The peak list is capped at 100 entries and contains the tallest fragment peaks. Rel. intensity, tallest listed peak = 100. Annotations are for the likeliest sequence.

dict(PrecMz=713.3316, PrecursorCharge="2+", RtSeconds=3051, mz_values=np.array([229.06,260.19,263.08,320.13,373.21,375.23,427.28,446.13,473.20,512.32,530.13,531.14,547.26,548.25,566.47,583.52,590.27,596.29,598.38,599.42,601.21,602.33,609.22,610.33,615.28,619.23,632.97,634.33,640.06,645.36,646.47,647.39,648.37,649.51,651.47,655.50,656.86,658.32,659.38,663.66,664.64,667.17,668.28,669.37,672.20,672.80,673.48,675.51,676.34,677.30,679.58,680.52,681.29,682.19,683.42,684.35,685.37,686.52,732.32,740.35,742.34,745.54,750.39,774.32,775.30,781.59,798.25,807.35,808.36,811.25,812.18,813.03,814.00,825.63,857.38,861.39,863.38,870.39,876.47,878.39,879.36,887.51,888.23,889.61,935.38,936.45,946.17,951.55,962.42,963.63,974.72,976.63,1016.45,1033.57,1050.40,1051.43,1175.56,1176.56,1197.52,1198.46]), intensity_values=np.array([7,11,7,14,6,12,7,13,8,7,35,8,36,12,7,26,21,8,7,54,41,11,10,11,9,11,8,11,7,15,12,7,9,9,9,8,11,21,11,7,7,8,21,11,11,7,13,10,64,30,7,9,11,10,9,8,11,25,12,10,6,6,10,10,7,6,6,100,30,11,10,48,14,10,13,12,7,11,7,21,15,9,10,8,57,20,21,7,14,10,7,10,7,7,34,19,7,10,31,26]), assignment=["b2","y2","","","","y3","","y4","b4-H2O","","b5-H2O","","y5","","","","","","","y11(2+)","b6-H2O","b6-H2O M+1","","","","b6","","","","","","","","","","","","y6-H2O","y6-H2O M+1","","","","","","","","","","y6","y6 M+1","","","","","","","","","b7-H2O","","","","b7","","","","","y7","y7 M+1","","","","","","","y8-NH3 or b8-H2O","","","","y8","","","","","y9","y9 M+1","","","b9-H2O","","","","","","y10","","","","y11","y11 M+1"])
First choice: EVFDGAMETADLK - very high, 99%
PTMs: none; Intensity explained: 48%; Cleavages seen: 10 of 12; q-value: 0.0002; Protein: Protein disulfide isomerase (TCDM_05990, V5BHP7); Protein positions: 132-144; Protein's organism: Trypanosoma cruzi; Neutral mass: 1424.649 Da; Residues whose order the peaks leave open: E1-V2, L12-K13

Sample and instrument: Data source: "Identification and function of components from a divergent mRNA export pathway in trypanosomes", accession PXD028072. The material is from Trypanosoma cruzi Dm28c. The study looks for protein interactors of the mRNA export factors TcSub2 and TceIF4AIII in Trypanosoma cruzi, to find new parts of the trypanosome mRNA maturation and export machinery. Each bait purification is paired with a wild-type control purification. Conditions of this sample: strain: Dm28c; genotype: wild type. Digestion protease: trypsin. Instrument for these spectra: LTQ Orbitrap XL ETD. Fragment m/z values are accurate only to about 0.5.